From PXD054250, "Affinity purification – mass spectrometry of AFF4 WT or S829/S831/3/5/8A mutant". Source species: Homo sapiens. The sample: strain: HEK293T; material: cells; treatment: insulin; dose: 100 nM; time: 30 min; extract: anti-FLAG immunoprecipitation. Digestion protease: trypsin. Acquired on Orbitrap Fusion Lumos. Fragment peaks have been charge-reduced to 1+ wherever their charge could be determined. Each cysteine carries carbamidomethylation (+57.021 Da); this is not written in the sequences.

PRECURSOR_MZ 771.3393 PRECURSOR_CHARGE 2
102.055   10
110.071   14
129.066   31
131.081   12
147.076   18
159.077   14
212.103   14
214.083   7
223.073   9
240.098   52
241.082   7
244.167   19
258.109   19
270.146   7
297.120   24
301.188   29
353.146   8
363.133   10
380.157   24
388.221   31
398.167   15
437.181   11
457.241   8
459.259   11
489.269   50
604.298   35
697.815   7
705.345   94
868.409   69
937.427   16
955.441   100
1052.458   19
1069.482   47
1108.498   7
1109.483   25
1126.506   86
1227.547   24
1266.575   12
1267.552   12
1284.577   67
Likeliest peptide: EQGTGNSYTDTSGPK
ID confidence: 99%
Elemental formula: C62H96N18O28 | Precursor mass error: -0.1 ppm | Matched intensity: 84% | Cleavages seen: 12 of 14 | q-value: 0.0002 | Protein: AF4/FMR2 family member 4 (AFF4, Q9UHB7)
Labelled peaks: 955.44 y9+, 705.35 y7+, 1126.51 y11+, 868.41 y8+, 1284.58 y13+, 240.10 b2-H2O+, 489.27 y5+, 1069.48 y10+, 604.30 y6+, 388.22 y4+, 301.19 y3+, 1109.48 y11-NH3+, 297.12 b3-H2O+, 1227.55 y12+, 1052.46 y10-NH3+, 244.17 y2+, 258.11 b2+, 937.43 y9-H2O+, 398.17 b4-H2O+, 159.08 internal GT, 131.08 internal GT-CO, 1267.55 y13-NH3+, 1266.58 y13-H2O+, 102.06 a1+, 697.82 y14-H2O++, 241.08 b2-NH3+, 1108.50 y11-H2O+